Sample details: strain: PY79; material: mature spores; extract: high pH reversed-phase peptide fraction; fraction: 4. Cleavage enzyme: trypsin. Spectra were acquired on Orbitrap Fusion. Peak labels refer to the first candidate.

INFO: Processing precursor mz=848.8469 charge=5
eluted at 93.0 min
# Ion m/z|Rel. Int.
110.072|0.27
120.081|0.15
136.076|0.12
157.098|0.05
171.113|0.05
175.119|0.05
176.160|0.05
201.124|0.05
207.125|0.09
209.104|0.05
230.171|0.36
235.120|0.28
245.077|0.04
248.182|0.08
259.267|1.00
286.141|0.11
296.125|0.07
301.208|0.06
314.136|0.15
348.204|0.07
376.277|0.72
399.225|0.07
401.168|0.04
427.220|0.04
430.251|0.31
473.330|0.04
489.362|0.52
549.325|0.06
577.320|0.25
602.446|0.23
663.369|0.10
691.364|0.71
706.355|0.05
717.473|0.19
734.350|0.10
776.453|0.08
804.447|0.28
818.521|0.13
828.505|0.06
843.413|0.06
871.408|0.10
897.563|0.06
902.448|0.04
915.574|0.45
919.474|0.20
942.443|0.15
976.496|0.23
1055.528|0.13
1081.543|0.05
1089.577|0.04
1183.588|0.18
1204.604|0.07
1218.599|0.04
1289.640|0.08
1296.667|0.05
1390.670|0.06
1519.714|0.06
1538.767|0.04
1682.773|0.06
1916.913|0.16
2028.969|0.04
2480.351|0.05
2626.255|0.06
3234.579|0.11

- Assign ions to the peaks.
  376.277 -> y1; 691.364 -> b4; 489.362 -> y2; 915.574 -> y6; 230.171 -> whole tag; 430.251 -> b2; 804.447 -> b5; 235.120 -> int(PH); 110.072 -> immonium H; 577.320 -> b3; 602.446 -> y3; 976.496 -> b7; 919.474 -> b6; 717.473 -> y4; 120.081 -> immonium F; 314.136 -> int(PTD); 818.521 -> y5; 136.076 -> immonium Y; 286.141 -> int(LN[+0.9840]G); 663.369 -> a4; 734.350 -> int(PQIEEH); 207.125 -> int(PH-CO); 776.453 -> a5; 296.125 -> int(PTD-H2O); 1204.604 -> b9; 348.204 -> int(PHL); 399.225 -> int(LN[+0.9840]GL); 301.208 -> b1; 897.563 -> y6-H2O; 549.325 -> a3; 1519.714 -> b12; 1390.670 -> b11; 2626.255 -> b21; 1682.773 -> b13; 209.104 -> int(HA); 171.113 -> int(GL); 1089.577 -> b8; 427.220 -> int(IPTD); 401.168 -> int(N[+0.9840]GLD); 245.077 -> int(DE); 902.448 -> b6-NH3

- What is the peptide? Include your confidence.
  [+229.1629]-AEFNLN[+0.9840]GLDADEYPHLPQIEEHHAIQIPTDLLK[+229.1629] (confidence 99%)

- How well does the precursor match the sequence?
  Calculation gives m/z 848.8452, hence an error of +2.1 ppm.

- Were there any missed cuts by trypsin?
  The peptide contains none.